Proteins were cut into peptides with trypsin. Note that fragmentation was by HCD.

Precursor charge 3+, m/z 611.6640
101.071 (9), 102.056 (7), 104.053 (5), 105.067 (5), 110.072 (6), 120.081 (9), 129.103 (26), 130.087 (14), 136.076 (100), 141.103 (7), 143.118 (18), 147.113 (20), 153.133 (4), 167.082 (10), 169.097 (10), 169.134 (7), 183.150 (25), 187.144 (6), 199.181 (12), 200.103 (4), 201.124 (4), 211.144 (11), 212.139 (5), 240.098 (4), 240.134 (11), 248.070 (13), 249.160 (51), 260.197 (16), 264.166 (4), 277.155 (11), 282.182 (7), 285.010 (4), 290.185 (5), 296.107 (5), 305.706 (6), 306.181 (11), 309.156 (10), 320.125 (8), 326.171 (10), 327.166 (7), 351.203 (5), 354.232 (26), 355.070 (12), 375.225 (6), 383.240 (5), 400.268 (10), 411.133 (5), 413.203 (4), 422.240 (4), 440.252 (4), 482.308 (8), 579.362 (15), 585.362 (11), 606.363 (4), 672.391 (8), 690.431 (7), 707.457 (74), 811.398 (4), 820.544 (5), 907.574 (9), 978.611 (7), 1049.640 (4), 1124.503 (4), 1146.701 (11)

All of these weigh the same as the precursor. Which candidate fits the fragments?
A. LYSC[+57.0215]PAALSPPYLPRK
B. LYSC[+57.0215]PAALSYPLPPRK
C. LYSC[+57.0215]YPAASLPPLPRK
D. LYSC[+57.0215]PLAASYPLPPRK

LYSC[+57.0215]YPAASLPPLPRK, choice C. Counting the matched b and y ions gives 3 for A, 7 for B, 11 for C and 7 for D.

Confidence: 99%
Fragment matches:
129.103: y_1-H2O
130.087: y_1-NH3
136.076: imm Y
141.103: internal-PA-CO
147.113: y_1
169.097: internal-PA
183.150: internal-LP-CO
201.124: internal-SL
211.144: internal-LP
240.134: internal-PAA
248.070: internal-SC[+57.0215]
249.160: a_2
277.155: b_2
305.706: y_5 2+
327.166: internal-PAAS
354.232: y_6 2+
383.240: y_3-NH3
400.268: y_3
411.133: internal-YSC[+57.0215]
440.252: internal-PAASL
690.431: y_6-NH3
707.457: y_6
820.544: y_7
907.574: y_8
978.611: y_9
1049.640: y_10
1146.701: y_11